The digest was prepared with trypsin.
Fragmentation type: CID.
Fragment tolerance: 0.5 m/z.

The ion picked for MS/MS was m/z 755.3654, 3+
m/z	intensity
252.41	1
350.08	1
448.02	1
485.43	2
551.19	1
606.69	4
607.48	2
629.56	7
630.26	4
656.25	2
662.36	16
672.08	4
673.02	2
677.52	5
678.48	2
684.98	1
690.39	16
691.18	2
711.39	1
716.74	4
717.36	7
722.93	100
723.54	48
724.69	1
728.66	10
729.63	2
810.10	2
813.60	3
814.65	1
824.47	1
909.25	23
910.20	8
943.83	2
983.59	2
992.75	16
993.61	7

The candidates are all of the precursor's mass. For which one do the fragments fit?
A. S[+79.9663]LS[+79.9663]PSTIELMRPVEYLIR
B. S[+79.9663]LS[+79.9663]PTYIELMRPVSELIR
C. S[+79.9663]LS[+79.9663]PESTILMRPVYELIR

Candidate B, S[+79.9663]LS[+79.9663]PTYIELMRPVSELIR. b and y ions matched: 3 for A, 12 for B and 3 for C.

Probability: 98%
Fragment matches:
722.93: prec-H3PO4(3+)
909.25: y15(2+)
662.36: y16(3+)
992.75: y16(2+)
728.66: y12(2+)
717.36: b11-H2O(2+)
629.56: y16-H3PO4(3+)
677.52: b11-H3PO4(2+)
606.69: y15(3+)
672.08: y11(2+)
813.60: y7
350.08: b3-H3PO4
814.65: y7 iso1